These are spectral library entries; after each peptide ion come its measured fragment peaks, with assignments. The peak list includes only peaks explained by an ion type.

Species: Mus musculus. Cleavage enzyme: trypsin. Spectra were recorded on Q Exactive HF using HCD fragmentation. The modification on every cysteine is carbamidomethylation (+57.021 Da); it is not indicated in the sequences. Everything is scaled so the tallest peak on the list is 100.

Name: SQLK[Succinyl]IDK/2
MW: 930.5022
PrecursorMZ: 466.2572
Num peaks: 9
129.102 88 y(1)-H2O
130.086 53 y(1)-NH3
147.113 77 y(1)
199.070 16 b(2)-NH3
216.097 100 b(2)
262.139 52 y(2)
375.223 61 y(3)
603.329 18 y(4)
716.420 21 y(5)
Estimated confidence: confident, 99%

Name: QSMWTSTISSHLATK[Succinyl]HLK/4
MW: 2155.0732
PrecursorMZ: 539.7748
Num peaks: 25
104.053 40 imm(M)
110.072 76 imm(H)
129.102 27 y(1)-H2O
130.086 15 y(1)-NH3
147.113 31 y(1)
159.092 100 imm(W)
161.092 15 internal TS-CO
171.076 25 internal TS-H2O
189.086 14 internal TS
198.087 24 b(2)-H2O
216.097 20 b(2)
251.150 15 internal HL
260.197 21 y(2)
312.132 26 internal SSH
329.128 23 b(3)-H2O
347.138 20 b(3)
425.215 20 internal ISSH
524.299 30 y(8)++
611.335 45 y(10)++
667.875 23 y(11)++
718.401 16 y(12)++
726.410 19 y(5)
761.916 15 y(13)++
797.449 39 y(6)
910.536 24 y(7)
Estimated confidence: confident, 99%

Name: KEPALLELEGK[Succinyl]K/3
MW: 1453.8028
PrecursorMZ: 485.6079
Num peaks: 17
102.055 100 imm(E)
129.102 96 y(1)-H2O
130.086 44 y(1)-NH3
147.113 81 y(1)
169.097 33 b(3)-H2O++
258.144 27 b(2)
282.180 50 internal PAL
395.263 17 internal PALL
426.234 20 b(4)
432.246 55 y(3)
539.318 77 b(5)
543.281 25 y(4)-H2O
561.285 50 y(4)
652.404 23 b(6)
674.372 42 y(5)
781.440 19 b(7)
803.414 18 y(6)
Estimated confidence: confident, 99%

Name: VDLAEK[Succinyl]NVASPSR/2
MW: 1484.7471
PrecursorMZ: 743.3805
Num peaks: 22
143.117 16 internal VA-CO
171.112 15 internal VA
175.118 38 y(1)
187.108 16 a(2)
201.086 15 internal AE
201.123 30 internal DL-CO
215.103 53 b(2)
229.118 17 internal DL
300.158 34 y(6)-NH3++
328.186 62 b(3)
342.177 14 y(3)-NH3
343.161 25 internal K[Succinyl]N
359.204 100 y(3)
399.222 21 b(4)
429.199 25 internal AEK[Succinyl]
446.237 93 y(4)
517.273 93 y(5)
616.343 36 y(6)
730.382 70 y(7)
958.490 38 y(8)
1087.534 39 y(9)
1158.569 23 y(10)
Estimated confidence: confident, 99%

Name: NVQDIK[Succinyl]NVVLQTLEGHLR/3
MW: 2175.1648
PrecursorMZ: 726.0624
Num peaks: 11
101.071 12 imm(Q)
175.119 18 y(1)
186.124 100 a(2)
214.118 33 b(2)
343.162 14 internal VQD
482.283 19 y(4)
611.324 16 y(5)
825.458 23 y(7)
953.517 21 y(8)
1066.601 25 y(9)
1165.660 16 y(10)
Estimated confidence: confident, 99%

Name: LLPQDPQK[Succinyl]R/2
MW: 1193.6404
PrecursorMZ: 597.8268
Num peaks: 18
101.071 6 imm(Q)
175.119 21 y(1)
198.123 20 internal PQ-CO
199.180 65 a(2)
226.118 50 internal PQ
227.175 13 b(2)
244.091 7 internal QD
314.675 5 y(4)++
341.145 45 internal PQD
427.210 6 y(6)-H2O++
436.216 5 y(6)++
476.230 16 y(7)-NH3++
484.743 95 y(7)++
628.341 100 y(4)
743.366 40 y(5)
854.397 6 y(6)-NH3
871.426 17 y(6)
968.480 31 y(7)
Estimated confidence: confident, 99%